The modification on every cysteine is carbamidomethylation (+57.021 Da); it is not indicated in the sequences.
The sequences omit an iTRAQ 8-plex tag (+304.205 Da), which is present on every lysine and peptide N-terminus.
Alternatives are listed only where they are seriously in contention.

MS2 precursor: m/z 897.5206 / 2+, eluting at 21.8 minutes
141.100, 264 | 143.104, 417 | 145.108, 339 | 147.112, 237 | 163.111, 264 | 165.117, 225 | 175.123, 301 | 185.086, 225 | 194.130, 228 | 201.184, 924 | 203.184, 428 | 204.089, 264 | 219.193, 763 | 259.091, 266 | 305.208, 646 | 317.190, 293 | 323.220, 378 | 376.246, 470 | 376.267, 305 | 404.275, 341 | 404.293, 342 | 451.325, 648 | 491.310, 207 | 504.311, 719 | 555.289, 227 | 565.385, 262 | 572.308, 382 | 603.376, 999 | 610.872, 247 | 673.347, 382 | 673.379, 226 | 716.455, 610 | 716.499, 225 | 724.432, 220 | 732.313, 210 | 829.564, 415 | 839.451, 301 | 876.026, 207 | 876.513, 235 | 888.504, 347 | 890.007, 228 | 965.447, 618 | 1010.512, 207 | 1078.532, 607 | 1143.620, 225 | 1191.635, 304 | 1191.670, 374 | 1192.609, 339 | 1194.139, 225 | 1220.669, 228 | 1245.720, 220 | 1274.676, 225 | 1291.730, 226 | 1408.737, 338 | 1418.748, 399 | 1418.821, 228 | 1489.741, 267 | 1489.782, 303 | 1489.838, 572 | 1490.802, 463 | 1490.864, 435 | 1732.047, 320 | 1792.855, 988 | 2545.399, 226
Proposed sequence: AQVLIYETPSAAAR, 90%
Formula: C73[13C]7H132N21[15N]O24 | Monoisotopic mass: 1792.9990 Da | Precursor error: +15.4 ppm | Bonds covered: 8 of 13 | Measured neutral mass: 1793.027 Da
Fragment matches: intact tag 305.21, y3 317.19, b1 376.25, b2 504.31, y6-NH3 555.29, y6 572.31, b3 603.38, y7 673.35, b4 716.46, p-H2O++ 888.50, y9 965.45, y10 1078.53, y11 1191.64, y13 1418.75

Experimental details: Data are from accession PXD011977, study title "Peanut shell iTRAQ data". The sample is from Arachis hypogaea. Proteins were digested with trypsin. The instrument in this experiment was TripleTOF 5600.